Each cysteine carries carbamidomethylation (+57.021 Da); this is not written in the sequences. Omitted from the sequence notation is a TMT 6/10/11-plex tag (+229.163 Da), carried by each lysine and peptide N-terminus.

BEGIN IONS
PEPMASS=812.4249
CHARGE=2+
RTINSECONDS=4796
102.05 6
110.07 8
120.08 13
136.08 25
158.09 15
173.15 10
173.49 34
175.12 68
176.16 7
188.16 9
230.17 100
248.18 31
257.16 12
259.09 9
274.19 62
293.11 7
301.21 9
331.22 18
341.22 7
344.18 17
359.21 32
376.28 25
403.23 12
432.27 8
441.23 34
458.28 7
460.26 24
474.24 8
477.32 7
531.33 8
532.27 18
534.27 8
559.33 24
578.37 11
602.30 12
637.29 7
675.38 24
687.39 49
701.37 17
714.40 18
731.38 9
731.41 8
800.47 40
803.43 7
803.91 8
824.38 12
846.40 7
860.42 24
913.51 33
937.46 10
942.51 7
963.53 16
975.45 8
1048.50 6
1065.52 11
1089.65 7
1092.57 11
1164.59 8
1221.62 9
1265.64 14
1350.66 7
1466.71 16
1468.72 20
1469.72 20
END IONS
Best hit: ETVQLYEEEVR
Conf.: 0.99
Lower-ranked matches: -
Mods: only the fixed ones
Chemical formula: C68[13C]4H115N16[15N]O25
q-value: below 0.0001
Measured neutral mass: 1622.835 Da
Residues whose order the peaks leave open: none
Peak labels: 102.05 is immonium E, 136.08 is immonium Y, 158.09 is y_1-NH3, 175.12 is y_1, 230.17 is intact tag, 257.16 is y_2-NH3, 259.09 is internal EE, 274.19 is y_2, 293.11 is internal YE, 331.22 is a_1, 341.22 is internal VQL, 359.21 is b_1, 403.23 is y_3, 432.27 is a_2, 460.26 is b_2, 531.33 is a_3, 532.27 is y_4, 559.33 is b_3, 687.39 is b_4, 800.47 is b_5, 803.91 is precursor-NH3^2, 824.38 is y_6, 937.46 is y_7, 963.53 is b_6, 1065.52 is y_8, 1092.57 is b_7, 1164.59 is y_9, 1221.62 is b_8, 1265.64 is y_10, 1350.66 is b_9

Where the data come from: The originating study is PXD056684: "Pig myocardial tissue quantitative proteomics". Sample: Sus scrofa domesticus. Recorded for this sample: strain: Large White; material: myocardial tissue. Protein cleavage by trypsin. For these measurements the instrument was Orbitrap Fusion and fragmentation was done by HCD.